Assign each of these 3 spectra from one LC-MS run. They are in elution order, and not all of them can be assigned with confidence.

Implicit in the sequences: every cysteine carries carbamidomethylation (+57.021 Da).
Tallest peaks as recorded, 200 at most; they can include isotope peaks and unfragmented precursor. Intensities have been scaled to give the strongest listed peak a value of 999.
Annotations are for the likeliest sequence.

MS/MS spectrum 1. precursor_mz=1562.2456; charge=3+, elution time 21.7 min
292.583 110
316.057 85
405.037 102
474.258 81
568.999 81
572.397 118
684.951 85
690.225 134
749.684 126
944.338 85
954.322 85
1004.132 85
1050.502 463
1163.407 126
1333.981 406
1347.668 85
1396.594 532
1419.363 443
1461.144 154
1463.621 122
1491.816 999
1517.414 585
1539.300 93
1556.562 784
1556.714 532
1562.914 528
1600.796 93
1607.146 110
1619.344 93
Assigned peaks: -
Best hit: none found
Neutral mass: 4683.715 Da

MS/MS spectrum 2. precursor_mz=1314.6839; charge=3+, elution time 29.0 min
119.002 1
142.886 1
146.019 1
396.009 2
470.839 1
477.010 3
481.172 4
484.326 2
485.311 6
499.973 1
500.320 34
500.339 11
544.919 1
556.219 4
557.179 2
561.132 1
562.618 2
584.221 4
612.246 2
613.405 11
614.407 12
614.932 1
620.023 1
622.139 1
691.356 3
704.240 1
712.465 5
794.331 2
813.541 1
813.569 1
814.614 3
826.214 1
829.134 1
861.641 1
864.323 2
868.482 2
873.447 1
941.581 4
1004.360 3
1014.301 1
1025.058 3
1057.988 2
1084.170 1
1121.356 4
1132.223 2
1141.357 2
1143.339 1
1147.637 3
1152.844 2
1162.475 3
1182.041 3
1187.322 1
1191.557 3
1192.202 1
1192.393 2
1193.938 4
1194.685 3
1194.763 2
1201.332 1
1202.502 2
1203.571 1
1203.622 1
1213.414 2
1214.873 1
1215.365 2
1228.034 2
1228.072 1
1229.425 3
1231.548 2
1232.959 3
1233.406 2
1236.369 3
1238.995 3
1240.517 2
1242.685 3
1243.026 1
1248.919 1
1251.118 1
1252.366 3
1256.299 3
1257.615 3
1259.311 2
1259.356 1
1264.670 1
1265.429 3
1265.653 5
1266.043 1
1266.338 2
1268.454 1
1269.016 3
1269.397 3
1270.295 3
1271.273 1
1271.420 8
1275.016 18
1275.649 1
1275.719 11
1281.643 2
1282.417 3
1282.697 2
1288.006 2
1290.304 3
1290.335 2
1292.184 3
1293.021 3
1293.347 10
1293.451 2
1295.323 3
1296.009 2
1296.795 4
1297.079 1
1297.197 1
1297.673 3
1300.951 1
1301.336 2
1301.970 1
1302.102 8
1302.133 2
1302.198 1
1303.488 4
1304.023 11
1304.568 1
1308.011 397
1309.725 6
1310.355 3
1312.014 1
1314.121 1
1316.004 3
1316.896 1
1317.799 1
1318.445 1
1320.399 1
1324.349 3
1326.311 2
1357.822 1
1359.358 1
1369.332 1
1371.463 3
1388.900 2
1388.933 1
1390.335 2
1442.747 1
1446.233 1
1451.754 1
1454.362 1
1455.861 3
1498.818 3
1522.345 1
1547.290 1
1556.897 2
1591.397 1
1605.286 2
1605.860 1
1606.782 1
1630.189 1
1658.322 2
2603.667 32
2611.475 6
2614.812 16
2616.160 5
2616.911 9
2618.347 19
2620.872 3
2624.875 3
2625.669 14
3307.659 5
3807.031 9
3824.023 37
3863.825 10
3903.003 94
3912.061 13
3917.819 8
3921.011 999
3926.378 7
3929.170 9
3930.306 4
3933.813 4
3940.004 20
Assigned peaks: -
Best hit: unassigned
Neutral mass: 3941.030 Da

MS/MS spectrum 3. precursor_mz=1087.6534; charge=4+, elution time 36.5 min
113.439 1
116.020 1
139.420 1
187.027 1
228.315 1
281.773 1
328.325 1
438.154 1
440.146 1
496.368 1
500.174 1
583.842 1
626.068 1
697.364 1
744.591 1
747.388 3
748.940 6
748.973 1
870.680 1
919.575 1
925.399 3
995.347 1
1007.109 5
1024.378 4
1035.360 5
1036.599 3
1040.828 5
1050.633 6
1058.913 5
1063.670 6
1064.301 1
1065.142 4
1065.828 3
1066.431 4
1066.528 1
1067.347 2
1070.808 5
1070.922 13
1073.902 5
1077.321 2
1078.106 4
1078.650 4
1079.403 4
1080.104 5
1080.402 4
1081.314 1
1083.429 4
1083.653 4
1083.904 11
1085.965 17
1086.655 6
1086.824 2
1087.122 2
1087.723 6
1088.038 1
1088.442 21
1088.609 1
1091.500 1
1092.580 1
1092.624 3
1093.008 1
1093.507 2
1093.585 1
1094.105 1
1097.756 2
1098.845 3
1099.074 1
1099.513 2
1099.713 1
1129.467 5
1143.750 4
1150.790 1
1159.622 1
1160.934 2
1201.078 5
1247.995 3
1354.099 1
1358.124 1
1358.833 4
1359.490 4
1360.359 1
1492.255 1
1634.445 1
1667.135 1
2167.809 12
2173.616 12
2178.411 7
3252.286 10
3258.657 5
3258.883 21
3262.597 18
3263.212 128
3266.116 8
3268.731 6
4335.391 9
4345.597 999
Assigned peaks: -
Best hit: no confident match
Neutral mass: 4346.584 Da

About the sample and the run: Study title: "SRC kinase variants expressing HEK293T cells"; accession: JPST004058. The sample derives from Homo sapiens. The sample: strain: HEK293T; material: cell lysate; extract: TiO2 phosphopeptide enrichment; genotype: GFP only (control). The proteins underwent trypsin digestion.